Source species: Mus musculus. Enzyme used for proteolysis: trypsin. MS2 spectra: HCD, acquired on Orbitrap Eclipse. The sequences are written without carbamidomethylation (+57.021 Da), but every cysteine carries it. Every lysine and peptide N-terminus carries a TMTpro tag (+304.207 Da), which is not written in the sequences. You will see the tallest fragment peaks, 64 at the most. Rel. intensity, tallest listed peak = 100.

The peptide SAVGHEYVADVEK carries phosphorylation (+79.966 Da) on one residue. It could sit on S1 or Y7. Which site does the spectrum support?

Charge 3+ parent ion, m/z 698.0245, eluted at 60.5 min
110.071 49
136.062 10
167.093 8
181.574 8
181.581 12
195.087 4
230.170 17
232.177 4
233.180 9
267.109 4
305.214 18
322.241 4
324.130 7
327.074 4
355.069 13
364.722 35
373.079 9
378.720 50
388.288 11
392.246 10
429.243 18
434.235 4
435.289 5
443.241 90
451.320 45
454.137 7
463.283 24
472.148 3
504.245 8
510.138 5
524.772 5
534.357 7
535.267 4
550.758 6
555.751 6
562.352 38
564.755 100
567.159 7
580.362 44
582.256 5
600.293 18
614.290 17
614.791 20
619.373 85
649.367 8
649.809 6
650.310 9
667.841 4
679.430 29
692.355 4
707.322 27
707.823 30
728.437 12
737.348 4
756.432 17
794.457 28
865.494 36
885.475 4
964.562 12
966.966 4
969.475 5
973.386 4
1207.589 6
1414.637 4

Y7, not S1, is consistent with b(5)++ at 378.720, b(6)++ at 443.241 and b(4) at 619.373. Y7 carries the modification: SAVGHEY(ph)VADVEK.

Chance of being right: 99%
Fragment annotation:
564.76 → b(7)++
443.24 → b(6)++
619.37 → b(4)
378.72 → b(5)++
110.07 → imm. H
451.32 → y(1)
580.36 → y(2)
562.35 → b(3)
865.49 → y(5)
707.82 → b(10)++ M+1
679.43 → y(3)
794.46 → y(4)
707.32 → b(10)++
463.28 → b(2)
614.79 → b(8)++ M+1
305.21 → tag ion
614.29 → b(8)++
756.43 → b(5)
355.07 → internal EY(ph)-H2O
964.56 → y(6)
728.44 → a(5)
392.25 → b(1)
373.08 → internal EY(ph)
650.31 → b(9)++ M+1
167.09 → internal GH-CO
534.36 → a(3)
567.16 → internal GHEY(ph)
454.14 → internal EY(ph)V-H2O
324.13 → internal GHE
1207.59 → y(7)
649.81 → b(9)++
555.75 → b(7)-H2O++
435.29 → a(2)
510.14 → internal HEY(ph)
885.48 → b(6)
195.09 → internal GH
267.11 → internal HE
434.24 → b(6)-H2O++
737.35 → y(9)++
692.36 → p-NH3+++
472.15 → internal EY(ph)V